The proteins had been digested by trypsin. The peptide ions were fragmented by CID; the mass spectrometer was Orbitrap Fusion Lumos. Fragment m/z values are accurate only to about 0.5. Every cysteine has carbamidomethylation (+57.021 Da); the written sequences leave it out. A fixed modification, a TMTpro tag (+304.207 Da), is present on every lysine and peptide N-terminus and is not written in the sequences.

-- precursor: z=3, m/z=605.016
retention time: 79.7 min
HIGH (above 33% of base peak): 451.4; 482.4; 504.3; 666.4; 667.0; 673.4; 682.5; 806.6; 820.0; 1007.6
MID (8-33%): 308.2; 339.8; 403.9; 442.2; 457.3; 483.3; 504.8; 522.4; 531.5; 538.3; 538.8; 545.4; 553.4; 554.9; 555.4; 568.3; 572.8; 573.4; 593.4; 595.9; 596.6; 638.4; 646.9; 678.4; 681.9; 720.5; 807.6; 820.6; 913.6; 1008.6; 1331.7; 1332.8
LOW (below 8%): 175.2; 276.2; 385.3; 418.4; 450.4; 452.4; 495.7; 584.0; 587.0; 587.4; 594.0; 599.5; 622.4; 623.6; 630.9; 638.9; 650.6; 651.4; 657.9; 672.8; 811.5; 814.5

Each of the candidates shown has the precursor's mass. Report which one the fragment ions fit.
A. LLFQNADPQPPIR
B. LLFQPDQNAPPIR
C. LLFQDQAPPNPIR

B
The number of matched b and y ions is 11 for A, 13 for B and 10 for C.

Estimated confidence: 99%
Peak annotations:
ion	m/z
y(1)	175.2
y(3)	385.3
y(4)	482.4
y(5)	553.4
y(9)	1007.6
y(9)++	504.3
y(10)++	568.3
b(1)	418.4
b(2)	531.5
b(3)	678.4
b(3)++	339.8
b(4)	806.6
b(4)++	403.9
b(8)++	630.9
b(9)	1331.7
b(9)++	666.4
b(12)++	820.0
a(3)	650.6
y(4) 13C	483.3
b(4) 13C	807.6
y(9) 13C	1008.6
b(9) 13C	1332.8